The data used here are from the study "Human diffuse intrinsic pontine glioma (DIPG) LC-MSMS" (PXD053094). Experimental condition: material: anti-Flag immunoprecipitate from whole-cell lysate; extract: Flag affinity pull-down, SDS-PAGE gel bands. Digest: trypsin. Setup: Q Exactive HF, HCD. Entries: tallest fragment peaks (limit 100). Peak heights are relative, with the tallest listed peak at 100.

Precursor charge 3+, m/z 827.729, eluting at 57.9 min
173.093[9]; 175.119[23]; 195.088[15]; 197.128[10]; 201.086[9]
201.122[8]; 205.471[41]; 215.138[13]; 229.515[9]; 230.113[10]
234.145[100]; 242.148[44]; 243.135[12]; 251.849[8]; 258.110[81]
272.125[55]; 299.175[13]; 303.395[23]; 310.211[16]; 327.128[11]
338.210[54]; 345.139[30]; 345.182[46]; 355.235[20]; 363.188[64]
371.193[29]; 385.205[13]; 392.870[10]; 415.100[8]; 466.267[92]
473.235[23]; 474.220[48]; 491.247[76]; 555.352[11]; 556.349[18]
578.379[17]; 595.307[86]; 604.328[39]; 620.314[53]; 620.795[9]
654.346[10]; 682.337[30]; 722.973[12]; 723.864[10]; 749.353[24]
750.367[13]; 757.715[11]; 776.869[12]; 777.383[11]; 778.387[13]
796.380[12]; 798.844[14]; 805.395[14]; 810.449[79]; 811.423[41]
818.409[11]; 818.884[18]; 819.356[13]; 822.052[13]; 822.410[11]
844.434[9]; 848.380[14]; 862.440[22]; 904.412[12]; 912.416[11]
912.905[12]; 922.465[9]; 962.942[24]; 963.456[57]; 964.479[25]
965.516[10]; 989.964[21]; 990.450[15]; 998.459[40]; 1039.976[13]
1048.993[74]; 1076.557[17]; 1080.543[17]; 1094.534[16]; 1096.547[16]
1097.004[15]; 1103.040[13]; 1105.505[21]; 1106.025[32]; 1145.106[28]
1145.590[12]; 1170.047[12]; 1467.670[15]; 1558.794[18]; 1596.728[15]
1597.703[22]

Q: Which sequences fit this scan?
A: {"AAELTATQVEEEEEEEDFRKK": "very strong, 99%"}

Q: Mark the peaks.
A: 272.13 -> b3+ | 385.21 -> b4+ | 578.38 -> y4+ | 798.84 -> y12++ | 822.05 -> precursor-NH3+++ | 848.38 -> y13++ | 912.42 -> y14++ | 962.94 -> y15++ | 989.96 -> y16-NH3++ | 998.46 -> y16++ | 1039.98 -> y17-H2O++ | 1048.99 -> y17++ | 1080.54 -> y8+ | 1097.00 -> y18-NH3++ | 1105.51 -> y18++ | 1170.05 -> y19++ | 1467.67 -> y11+ | 1596.73 -> y12+

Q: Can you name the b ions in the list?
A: b3 and b4.

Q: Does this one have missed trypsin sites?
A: missed=2; after R19 and K20.

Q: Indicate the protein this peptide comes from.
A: WD repeat and HMG-box DNA-binding protein 1 (WDHD1, O75717), residues 820 to 840.

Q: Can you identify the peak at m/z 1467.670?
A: m/z: 1467.670 | Ion: y11+ | Description: the last 11 residues (EEEEEEDFRKK), charge 1+